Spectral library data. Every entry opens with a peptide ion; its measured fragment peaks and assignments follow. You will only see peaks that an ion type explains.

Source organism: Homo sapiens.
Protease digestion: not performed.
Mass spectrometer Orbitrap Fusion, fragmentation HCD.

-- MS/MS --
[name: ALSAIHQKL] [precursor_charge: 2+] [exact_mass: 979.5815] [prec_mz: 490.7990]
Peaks
	84.0442 ... 100 "Imm-Q-NH3"
	84.0805 ... 209 "Imm-K-NH3"
	86.0962 ... 1000 "Imm-L/I"
	101.0707 ... 43 "Imm-Q"
	110.0710 ... 505 "Imm-H"
	132.1017 ... 48 "y1"
	157.1333 ... 784 "a2"
	185.1283 ... 275 "b2"
	242.1862 ... 40 "y2-H2O"
	254.1500 ... 79 "b3-H2O"
	260.1967 ... 57 "y2"
	272.1606 ... 61 "b3"
	322.1870 ... 39 "AIH internal"
	325.1869 ... 46 "b4-H2O"
	343.1972 ... 47 "b4"
	370.2448 ... 53 "y3-H2O"
	371.2286 ... 55 "y3-NH3"
	379.2088 ... 45 "IHQ internal"
	388.2564 ... 51 "y3"
	394.2201 ... 58 "HQK internal"
	398.7380 ... 142 "y7²⁺"
	409.2195 ... 141 "SAIH internal"
	455.2799 ... 41 "y8²⁺"
	481.7931 ... 80 "precursor-H2O²⁺"
	482.2867 ... 53 "precursor-NH3²⁺"
	525.3148 ... 171 "y4"
	638.3988 ... 77 "y5"
	709.4363 ... 66 "y6"
	796.4675 ... 443 "y7"
Conf.: almost certain

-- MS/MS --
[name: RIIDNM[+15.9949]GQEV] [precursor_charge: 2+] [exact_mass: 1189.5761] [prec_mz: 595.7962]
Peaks
	86.0960 ... 127 "Imm-L/I"
	101.0708 ... 90 "Imm-Q"
	102.0546 ... 76 "Imm-E"
	112.0864 ... 40 "Imm-R-NH3"
	118.0857 ... 125 "y1"
	186.0868 ... 58 "GQ internal"
	229.1176 ... 530 "y2-H2O"
	247.1281 ... 215 "y2"
	270.1919 ... 105 "b2"
	315.1287 ... 53 "GQE internal"
	333.1217 ... 65 "M[+15.9949]GQ internal"
	355.2818 ... 90 "a3"
	380.1930 ... 176 "b6²⁺"
	383.2761 ... 361 "b3"
	408.7050 ... 98 "b7²⁺"
	464.2216 ... 82 "b8-NH3²⁺"
	472.7339 ... 164 "b8²⁺"
	481.2772 ... 69 "b4-NH3"
	498.3024 ... 531 "b4"
	528.2491 ... 109 "b9-H2O²⁺"
	537.2547 ... 1000 "b9²⁺"
	586.7887 ... 381 "precursor-H2O²⁺"
	612.3447 ... 516 "b5"
	752.3997 ... 96 "b7-CH4SO"
	759.3802 ... 389 "b6"
	808.3121 ... 71 "y7"
	816.4000 ... 269 "b7"
	880.4613 ... 137 "b8-CH4SO"
	916.4615 ... 80 "a8"
	944.4581 ... 795 "b8"
	1073.5001 ... 158 "b9"
Conf.: almost certain